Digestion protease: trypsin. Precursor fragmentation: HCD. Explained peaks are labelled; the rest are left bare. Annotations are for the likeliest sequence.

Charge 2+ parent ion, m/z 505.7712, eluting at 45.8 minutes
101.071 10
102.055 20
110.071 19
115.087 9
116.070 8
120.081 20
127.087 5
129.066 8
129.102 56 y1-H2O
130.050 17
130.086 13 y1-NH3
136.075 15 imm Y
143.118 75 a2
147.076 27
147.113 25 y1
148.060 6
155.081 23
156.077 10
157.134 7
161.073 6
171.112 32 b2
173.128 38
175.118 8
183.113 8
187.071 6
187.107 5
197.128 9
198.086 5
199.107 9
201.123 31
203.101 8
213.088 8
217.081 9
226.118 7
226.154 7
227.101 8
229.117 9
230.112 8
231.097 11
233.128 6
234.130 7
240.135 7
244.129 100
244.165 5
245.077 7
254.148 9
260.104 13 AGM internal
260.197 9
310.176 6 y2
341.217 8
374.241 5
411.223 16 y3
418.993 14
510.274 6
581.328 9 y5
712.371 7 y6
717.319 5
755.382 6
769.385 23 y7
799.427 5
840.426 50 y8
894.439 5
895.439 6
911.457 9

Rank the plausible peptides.
AVAGMAVTYK (confident)